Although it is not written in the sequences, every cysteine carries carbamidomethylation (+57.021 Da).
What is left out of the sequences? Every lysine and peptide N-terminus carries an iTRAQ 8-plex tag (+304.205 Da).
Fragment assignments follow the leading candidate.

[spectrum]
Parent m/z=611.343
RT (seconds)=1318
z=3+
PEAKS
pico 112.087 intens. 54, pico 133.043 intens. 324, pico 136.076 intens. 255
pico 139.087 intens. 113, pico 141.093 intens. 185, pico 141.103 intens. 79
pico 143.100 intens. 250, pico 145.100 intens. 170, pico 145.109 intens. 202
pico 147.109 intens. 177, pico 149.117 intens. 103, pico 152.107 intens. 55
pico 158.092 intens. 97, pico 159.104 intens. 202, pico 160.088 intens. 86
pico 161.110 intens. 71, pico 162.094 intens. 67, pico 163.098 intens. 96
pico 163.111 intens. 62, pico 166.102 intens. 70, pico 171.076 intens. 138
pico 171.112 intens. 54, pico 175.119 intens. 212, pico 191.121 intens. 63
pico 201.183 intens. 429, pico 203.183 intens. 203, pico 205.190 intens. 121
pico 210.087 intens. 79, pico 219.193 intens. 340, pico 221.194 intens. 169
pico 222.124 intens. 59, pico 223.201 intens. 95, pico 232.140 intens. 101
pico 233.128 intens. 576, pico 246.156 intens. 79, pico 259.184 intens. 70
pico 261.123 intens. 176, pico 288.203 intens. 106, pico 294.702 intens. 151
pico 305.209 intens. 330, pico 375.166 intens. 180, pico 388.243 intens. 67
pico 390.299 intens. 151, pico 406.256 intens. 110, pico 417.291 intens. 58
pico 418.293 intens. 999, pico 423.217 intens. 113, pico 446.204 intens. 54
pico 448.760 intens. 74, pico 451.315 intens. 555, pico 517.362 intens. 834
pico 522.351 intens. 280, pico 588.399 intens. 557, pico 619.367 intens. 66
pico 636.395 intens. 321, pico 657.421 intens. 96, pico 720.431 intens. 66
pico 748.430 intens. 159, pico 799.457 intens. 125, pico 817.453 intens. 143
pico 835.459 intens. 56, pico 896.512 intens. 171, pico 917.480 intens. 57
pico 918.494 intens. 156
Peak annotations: b1 at 418.293, b2 at 517.362, internal PY-28 at 233.128, b3 at 588.399, y1 at 451.315, intact tag at 305.209, immonium C(cam) at 133.043, y3 at 636.395, y2 at 522.351, immonium Y at 136.076, internal PYN at 375.166, internal PY at 261.123, y5 at 896.512, b4 at 748.430, b6-18 at 918.494, a1 at 390.299, b5-18 at 817.453, y4 at 799.457, y5^2 at 448.760, y3-17 at 619.367, a4 at 720.431, b5 at 835.459, internal PYNA at 446.204, internal VA at 171.112
Likeliest peptide: IVACSTPYNAK - 99%
Modified residues: only the fixed ones
Explained intensity: 57%
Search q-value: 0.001
Protein: Pyruvate dehydrogenase E1 component beta subunit (acoB, B0JP73)
Position in protein: 145-155
Species: Microcystis aeruginosa
Order not shown by the fragments: none

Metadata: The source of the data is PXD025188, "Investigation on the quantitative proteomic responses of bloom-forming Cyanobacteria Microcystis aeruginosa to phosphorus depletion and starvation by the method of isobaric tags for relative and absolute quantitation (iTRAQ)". Taxonomy: Microcystis aeruginosa. The study asks how phosphorus limitation changes the proteome of the bloom-forming cyanobacterium Microcystis aeruginosa FACHB-905 and its microcystin production. Cultures were grown for 7 days at 5.4, 0.054 or 0 mg/L phosphorus, and biological replicates were combined in one 8-plex iTRAQ experiment. The runs are the 15 SCX fractions of that single labelled mixture. Cleavage enzyme: trypsin. Acquired on Q Exactive HF with HCD.